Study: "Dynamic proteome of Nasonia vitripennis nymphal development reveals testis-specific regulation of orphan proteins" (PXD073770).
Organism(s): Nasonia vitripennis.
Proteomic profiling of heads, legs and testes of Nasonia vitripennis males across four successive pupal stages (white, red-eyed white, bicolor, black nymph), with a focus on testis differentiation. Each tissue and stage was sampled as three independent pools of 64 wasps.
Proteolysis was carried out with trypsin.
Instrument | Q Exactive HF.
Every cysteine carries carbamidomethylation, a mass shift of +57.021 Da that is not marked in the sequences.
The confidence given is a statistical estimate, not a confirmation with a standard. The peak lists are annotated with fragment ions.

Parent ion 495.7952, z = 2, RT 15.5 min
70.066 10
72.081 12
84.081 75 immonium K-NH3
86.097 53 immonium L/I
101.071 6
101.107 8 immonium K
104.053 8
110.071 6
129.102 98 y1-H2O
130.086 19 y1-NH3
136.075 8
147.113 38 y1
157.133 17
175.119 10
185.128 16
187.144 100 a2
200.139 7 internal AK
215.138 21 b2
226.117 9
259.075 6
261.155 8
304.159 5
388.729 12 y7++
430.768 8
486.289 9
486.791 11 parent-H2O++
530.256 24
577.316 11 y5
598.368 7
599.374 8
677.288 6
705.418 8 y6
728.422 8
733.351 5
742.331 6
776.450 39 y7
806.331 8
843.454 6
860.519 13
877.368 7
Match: TIAKLESTK
Confidence: 0.99
Modifications: none | Formula: C43H79N11O15 | Precursor error: +0.1 ppm | Matched intensity: 68% | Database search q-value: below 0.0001 | Source protein: Alanine--tRNA ligase (A0A7M7QGL2) | Precursor neutral mass: 989.576 Da
Another precursor seems to contribute: IAEM(+15.99)PEER (2+, m/z 495.73): 175.119 = y1, 185.128 = b2, 304.159 = y2, 530.256 = y4, 677.288 = y5, 806.331 = y6, 877.368 = y7